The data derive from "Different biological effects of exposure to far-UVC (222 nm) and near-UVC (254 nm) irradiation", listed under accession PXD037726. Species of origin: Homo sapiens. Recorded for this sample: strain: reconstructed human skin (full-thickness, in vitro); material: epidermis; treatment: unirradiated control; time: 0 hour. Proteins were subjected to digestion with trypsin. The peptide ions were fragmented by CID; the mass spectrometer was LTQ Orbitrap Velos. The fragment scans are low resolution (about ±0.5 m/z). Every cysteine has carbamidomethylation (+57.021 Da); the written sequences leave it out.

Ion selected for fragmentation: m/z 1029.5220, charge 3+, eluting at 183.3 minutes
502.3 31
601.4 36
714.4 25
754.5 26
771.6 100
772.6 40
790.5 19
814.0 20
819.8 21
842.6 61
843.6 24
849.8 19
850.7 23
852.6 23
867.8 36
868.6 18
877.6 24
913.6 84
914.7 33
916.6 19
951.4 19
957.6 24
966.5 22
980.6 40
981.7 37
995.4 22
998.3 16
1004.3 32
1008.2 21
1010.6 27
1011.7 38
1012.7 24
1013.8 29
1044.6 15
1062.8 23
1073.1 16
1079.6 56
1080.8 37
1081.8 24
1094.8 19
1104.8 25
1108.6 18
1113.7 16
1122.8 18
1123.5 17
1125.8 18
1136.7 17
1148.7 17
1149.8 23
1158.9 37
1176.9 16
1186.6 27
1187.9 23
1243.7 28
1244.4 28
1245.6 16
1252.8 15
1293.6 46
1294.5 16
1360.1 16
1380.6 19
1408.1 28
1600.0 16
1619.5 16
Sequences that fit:
1. ASEPGLAQLLVDQ[Deamidated]IYENAM[Oxidation]IAAGLVDDPR (45%)
2. ASEPGLAQLLVDQIYEN[Deamidated]AM[Oxidation]IAAGLVDDPR (35%)
3. something else (20%)
Too few site-determining ions to place the modification firmly.
Precursor neutral mass: 3085.544 Da
Ion assignments for the first candidate:
y_4: 502.3
y_5: 601.4
y_6: 714.4
b_8: 754.5
y_7: 771.6
y_7 13C: 772.6
y_8: 842.6
y_8 13C: 843.6
b_9: 867.8
b_9 13C: 868.6
y_9: 913.6
y_9 13C: 914.7
b_18^2: 957.6
b_10: 980.6
y_18^2: 1004.3
b_11: 1079.6
b_21^2: 1123.5
b_22-H2O^2: 1149.8
b_22^2: 1158.9
b_24^2: 1243.7
b_25^2: 1293.6
b_15: 1600.0